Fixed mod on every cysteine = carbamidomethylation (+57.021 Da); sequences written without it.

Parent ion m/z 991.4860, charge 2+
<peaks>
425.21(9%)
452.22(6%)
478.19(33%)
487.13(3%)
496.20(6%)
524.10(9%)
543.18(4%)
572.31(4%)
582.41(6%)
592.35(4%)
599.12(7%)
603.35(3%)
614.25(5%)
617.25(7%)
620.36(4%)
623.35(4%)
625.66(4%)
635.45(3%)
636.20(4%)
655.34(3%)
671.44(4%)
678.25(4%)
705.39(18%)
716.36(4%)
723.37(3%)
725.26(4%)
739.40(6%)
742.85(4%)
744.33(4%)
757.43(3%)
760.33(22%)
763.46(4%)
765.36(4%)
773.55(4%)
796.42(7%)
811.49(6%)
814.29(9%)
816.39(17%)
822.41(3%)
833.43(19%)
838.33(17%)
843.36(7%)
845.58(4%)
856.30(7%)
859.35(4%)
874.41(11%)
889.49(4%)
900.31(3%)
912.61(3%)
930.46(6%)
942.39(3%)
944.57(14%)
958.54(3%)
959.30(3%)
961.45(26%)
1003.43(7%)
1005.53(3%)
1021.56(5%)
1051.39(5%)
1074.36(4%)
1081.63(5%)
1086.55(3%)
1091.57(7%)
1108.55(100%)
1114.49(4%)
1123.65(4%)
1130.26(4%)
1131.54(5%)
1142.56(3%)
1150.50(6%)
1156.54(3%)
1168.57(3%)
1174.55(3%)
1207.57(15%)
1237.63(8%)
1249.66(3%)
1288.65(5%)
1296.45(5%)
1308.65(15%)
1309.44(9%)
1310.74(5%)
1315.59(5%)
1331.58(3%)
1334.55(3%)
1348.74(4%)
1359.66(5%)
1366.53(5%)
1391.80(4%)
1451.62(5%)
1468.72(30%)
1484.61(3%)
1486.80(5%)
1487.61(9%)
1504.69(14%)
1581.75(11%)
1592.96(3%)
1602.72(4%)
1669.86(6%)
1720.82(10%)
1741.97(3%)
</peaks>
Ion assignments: y4 at 478.19, y6 at 705.39, y7 at 833.43, y8 at 961.45, y9 at 1108.55, y10 at 1207.57, y11 at 1308.65, y12 at 1468.72, y13 at 1581.75, b8 at 874.41, b9 at 1021.56, b12 at 1391.80, b13 at 1504.69, b15 at 1720.82, y7-NH3 at 816.39, y9-NH3 at 1091.57, y12-NH3 at 1451.62, b5-H2O at 496.20, b7-H2O at 757.43, b9-H2O at 1003.43, b10-H2O at 1131.54, b13-H2O at 1486.80, a11 at 1249.66
Plausible peptides:
* ELASLCTVFQQNISEDK (prob. 99%)
Modified residues: only the fixed ones | Chemical formula: C84H136N22O31S | Calculated mass: 1980.9463 Da | Cleavages seen: 11 of 16 | Precursor neutral mass: 1980.957 Da | Residues whose order the peaks leave open: E1-S4, S14-E15, D16-K17

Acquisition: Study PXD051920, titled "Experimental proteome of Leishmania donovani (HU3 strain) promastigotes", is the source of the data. Organism(s): Leishmania donovani. Recorded for this sample: strain: HU3; material: promastigote cells; time: mid-logarithmic growth phase; medium: RPMI with 10% fetal bovine serum and hemin. Digestion protease: trypsin. Acquisition was done on LTQ Orbitrap Velos. Expect fragment mass errors of up to 0.5 m/z.